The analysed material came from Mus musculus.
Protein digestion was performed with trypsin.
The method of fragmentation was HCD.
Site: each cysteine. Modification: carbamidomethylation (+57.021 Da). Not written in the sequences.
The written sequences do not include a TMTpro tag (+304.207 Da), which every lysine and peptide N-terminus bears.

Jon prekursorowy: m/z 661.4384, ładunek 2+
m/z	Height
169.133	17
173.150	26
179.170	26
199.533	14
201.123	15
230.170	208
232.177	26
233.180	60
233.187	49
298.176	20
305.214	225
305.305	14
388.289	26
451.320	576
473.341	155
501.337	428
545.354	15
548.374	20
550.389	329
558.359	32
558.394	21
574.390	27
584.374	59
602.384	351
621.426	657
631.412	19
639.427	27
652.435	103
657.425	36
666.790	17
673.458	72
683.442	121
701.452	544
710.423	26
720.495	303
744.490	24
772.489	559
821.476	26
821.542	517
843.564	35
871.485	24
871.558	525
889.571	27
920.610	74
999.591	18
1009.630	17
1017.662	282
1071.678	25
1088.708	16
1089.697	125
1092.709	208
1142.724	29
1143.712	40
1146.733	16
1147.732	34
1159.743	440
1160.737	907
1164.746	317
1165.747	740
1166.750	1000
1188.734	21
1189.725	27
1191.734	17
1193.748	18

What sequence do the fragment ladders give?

Precursor m/z = 661.4384, charge = 2+, neutral mass = 1320.862 Da.

y ions: C-terminus first, starting mass water plus a proton (19.018):
y1 451.320: +432.302 = K(+304.21)
y2 550.389: +99.069 = V
y3 621.426: +71.037 = A
y4 720.495: +99.069 = V
y5 821.542: +101.047 = T
y6 920.610: +99.068 = V
Spacing between the final y ion and MH+: 401.26 = P with the terminal +304.21

The b series goes from the N-terminus, and its starting value is a proton (1.007):
b2 501.337: +500.330 = a gap (could be P + V, after taking off the terminal +304.21, in either order)
b3 602.384: +101.047 = T
b4 701.452: +99.068 = V
b5 772.489: +71.037 = A
b6 871.558: +99.069 = V
Going from the last b ion to the whole peptide (MH+ minus water): 432.30 = K(+304.21)

Assigned peptide PVTVAVK, theoretical mass 1320.863 Da.

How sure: 0.99
Peak assignments:
451.320  y(1)+
550.389  y(2)+
621.426  y(3)+
720.495  y(4)+
821.542  y(5)+
920.610  y(6)+
501.337  b(2)+
602.384  b(3)+
701.452  b(4)+
772.489  b(5)+
871.558  b(6)+
584.374  b(3)-H2O+
683.442  b(4)-H2O+
473.341  a(2)+
574.390  a(3)+
673.458  a(4)+
744.490  a(5)+
843.564  a(6)+
652.435  parent-H2O++
201.123  internal-VT
305.214  whole tag